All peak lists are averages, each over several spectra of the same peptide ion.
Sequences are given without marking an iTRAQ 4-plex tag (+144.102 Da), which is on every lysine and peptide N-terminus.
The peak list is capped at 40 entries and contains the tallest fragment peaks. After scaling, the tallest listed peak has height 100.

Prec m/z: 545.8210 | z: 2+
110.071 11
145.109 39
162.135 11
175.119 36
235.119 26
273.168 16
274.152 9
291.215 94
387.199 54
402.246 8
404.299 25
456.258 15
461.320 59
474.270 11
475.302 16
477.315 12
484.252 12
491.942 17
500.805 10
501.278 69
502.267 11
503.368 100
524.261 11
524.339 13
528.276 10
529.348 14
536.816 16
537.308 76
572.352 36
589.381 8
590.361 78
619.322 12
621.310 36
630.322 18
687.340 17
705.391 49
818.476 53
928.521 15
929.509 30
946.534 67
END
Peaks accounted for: 145.109 -> intact tag; 273.168 -> b1; 291.215 -> y1; 404.299 -> y2; 461.320 -> y3; 484.252 -> b3-NH3; 501.278 -> b3; 536.816 -> p-H2O²⁺; 537.308 -> p-NH3²⁺; 572.352 -> y4-H2O; 590.361 -> y4; 630.322 -> b4; 687.340 -> b5; 705.391 -> y5; 818.476 -> y6
Ranked matches: {"QIDEGLK": "99%"}
PTMs: only the fixed ones
Elemental formula: C42[13C]6H83N11[15N]2O15

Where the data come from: Sample organism: Plasmodium falciparum. Note that fragmentation was by HCD.